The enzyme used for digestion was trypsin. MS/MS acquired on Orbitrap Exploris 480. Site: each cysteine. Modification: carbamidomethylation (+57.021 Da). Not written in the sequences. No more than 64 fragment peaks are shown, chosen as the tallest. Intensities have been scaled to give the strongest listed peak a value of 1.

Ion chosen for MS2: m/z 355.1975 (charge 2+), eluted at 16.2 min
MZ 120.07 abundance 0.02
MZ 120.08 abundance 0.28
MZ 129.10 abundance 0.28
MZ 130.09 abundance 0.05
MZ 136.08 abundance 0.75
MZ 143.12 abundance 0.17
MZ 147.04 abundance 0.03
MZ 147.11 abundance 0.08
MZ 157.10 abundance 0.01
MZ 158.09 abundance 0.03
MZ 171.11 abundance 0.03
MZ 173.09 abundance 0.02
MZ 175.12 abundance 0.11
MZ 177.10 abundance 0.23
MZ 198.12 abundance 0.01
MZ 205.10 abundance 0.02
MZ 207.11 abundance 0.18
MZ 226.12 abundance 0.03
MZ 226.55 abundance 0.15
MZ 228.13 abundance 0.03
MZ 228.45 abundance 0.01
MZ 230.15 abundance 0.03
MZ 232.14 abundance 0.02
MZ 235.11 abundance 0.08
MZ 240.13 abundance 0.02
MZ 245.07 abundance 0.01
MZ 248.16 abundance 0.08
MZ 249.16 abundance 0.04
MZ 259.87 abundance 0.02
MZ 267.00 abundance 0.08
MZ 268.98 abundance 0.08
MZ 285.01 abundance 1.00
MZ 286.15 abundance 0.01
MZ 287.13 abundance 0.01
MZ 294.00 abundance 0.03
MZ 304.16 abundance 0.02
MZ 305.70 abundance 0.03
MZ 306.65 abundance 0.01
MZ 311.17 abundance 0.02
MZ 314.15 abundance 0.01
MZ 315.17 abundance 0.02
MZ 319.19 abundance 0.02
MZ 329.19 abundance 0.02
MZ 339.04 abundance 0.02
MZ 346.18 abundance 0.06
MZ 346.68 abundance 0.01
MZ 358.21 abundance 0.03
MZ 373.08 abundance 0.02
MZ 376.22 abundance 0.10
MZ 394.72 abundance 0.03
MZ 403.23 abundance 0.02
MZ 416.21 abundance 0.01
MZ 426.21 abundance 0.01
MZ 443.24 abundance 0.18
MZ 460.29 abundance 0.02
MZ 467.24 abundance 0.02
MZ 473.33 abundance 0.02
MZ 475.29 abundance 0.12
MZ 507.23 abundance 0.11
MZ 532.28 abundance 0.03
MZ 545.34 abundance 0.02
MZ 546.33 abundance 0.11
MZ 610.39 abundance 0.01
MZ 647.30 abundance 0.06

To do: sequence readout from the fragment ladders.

With a charge of 2+, the precursor at m/z 355.1975 amounts to 708.380 Da as a neutral molecule.

y-ion series, C-terminus onward, starting at 19.018 (water plus a proton):
y1 147.11: +128.09 = K
y2 248.16: +101.05 = T
y3 319.19: +71.03 = A
y4 376.22: +57.03 = G
y5 475.29: +99.07 = V
y6 546.33: +71.04 = A
Gap between the last y ion and the whole peptide (MH+): 163.06 = Y

Match: YAVGATK, calculated mass 708.381 Da.

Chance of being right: 99%
Annotated peaks: 129.10 (y1-H2O), 130.09 (y1-NH3), 136.08 (immonium Y), 147.11 (y1), 207.11 (a2), 228.13 (int. AVG), 230.15 (y2-H2O), 235.11 (b2), 248.16 (y2), 319.19 (y3), 346.68 (parent-NH3^2+), 358.21 (y4-H2O), 376.22 (y4), 475.29 (y5), 546.33 (y6)